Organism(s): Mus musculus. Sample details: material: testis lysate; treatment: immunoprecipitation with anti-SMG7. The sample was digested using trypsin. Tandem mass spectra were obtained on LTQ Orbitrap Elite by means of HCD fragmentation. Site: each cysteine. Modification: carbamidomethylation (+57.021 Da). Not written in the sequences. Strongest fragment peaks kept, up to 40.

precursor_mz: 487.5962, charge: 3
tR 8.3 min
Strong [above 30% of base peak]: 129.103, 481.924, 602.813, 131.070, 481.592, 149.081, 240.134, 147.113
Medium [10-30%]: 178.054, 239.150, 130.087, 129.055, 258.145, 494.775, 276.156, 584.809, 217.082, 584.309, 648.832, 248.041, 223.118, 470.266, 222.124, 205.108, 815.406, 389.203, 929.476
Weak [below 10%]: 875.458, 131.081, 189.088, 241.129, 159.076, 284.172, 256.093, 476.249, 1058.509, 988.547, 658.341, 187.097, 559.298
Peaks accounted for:
  129.103 y1-18
  481.924 parent-17^3
  602.813 y10^2
  481.592 parent-18^3
  240.134 b2-17
  147.113 y1
  239.150 b2-18
  130.087 y1-17
  258.145 y2-18
  494.775 y8^2
  276.156 y2
  584.809 b10-18^2 M+1
  217.082 SE internal
  584.309 b10-18^2
  648.832 b11-18^2
  875.458 y7
  189.088 SE-28 internal
  988.547 y8
  658.341 y11-17^2
  559.298 y9^2
Candidate: QKSELNSRLEEK (high)
PTMs: none | Precursor error: +2.5 ppm | Explained intensity: 65% | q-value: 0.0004 | Protein: Protein RUFY3 (Rufy3, Q9D394) | Taxon: Mus musculus | Order taken from the database: Q1-K2, N6-E10